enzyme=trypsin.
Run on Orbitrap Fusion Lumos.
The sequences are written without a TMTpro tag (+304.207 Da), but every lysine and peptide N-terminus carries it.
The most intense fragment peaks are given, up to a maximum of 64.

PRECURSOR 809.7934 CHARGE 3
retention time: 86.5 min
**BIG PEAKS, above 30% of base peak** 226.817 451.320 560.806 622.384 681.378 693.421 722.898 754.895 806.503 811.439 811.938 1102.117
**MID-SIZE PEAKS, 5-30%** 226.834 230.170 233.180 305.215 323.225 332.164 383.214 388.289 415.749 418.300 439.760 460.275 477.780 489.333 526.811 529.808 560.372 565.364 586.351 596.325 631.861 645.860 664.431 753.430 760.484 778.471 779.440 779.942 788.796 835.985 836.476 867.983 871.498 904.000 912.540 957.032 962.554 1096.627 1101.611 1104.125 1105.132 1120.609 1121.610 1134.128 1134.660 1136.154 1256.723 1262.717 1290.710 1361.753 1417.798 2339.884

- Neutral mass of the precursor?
  In daltons, 2426.358, from (m/z − 1.00728) × 3.

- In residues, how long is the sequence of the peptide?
  17 amino acid residues.

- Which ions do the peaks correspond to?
  tag ion = 305.215, internal AM(+15.99)L = 332.164, y1 = 451.320, b7++ = 560.806, y2 = 565.364, b8++ = 596.325, y3 = 622.384, b9++ = 645.860, b10++ = 681.378, y4 = 693.421, b11++ = 754.895, y5 = 806.503, b12++ = 811.439, b12++ 13C = 811.938, y14-H2O++ = 836.476, b13++ = 867.983, b7 = 1120.609, b7 13C = 1121.610, a9 = 1262.717, b9 = 1290.710, b10 = 1361.753

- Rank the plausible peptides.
  NYRPVADAVAM(+15.99)LLAGNK (prob. 99%)

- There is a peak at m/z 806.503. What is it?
  At m/z 806.503: y5, corresponding to the last 5 residues (LAGNK), charge 1+.

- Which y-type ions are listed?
  y1, y2, y3, y4 and y5.

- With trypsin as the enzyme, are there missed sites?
  It has none.

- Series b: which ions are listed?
  b7, b8, b9, b10, b11, b12 and b13.